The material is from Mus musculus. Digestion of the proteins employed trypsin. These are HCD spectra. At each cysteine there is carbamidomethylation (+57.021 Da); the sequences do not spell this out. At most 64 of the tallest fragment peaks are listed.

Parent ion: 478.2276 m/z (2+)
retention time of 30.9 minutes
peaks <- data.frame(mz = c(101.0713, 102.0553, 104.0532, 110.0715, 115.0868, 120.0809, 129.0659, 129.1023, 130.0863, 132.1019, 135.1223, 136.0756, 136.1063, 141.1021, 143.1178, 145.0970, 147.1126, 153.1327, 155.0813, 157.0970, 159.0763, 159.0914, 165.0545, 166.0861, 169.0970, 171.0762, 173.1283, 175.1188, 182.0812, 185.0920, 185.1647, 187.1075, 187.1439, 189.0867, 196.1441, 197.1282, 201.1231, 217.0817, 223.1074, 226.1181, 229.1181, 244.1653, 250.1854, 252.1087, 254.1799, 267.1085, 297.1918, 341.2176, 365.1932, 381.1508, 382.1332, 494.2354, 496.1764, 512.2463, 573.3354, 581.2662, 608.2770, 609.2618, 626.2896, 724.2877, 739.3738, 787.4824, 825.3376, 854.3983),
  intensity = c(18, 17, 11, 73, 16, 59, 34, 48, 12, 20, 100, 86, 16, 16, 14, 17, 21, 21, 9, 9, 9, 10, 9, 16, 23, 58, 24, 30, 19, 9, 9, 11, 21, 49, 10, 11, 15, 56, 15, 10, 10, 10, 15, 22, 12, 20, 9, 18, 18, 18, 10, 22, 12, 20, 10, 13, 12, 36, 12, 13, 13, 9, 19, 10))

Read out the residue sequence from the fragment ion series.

The precursor has m/z 478.2276 and charge 2+, which gives a neutral mass of 954.441 Da.

Start at 19.018 (water plus a proton) and follow the y series from the C-terminus:
y1 132.1019: +113.0841 = L/I
y 512.2463: +380.1444 = an unassigned stretch
y 626.2896: +114.0433 = N
y 739.3738: +113.0842 = L/I
y 854.3983: +115.0245 = D
Step from the last y ion to MH+: 101.05 = T

Take a proton (1.007) as the start and read the b series from the N-terminus:
b2 217.0817: +216.0744 = perhaps D + T, or E + S (order unknown)
b 581.2662: +364.1845 = an unassigned stretch
(MH+ - H2O) less the final b ion: 356.17 = an unassigned stretch

Joining the ladders at b 581.2662 and y 512.2463: 137.06 = H
Joining the ladders at b 581.2662 and y 132.1019: 243.09 = perhaps D + Q, or E + N, or G + W (order unknown)

Sequence with mass gaps: TDLNH(243.09 Da)L. L stands for leucine or isoleucine, which have the same mass.

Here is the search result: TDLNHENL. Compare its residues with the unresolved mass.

243.09: EN, 243.086 by calculation
Calculated mass 954.441 Da; observed 954.441 Da.

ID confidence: very strong, 99%
Labelled peaks:
m/z 110.0715: immonium H
m/z 217.0817: b2
m/z 189.0867: a2
m/z 609.2618: y5-NH3
m/z 494.2354: y4-H2O
m/z 132.1019: y1
m/z 512.2463: y4
m/z 381.1508: internal-NHE
m/z 365.1932: internal-LNH
m/z 102.0553: immonium E
m/z 581.2662: b5
m/z 739.3738: y6
m/z 608.2770: y5-H2O
m/z 626.2896: y5
m/z 229.1181: y2-NH3
m/z 854.3983: y7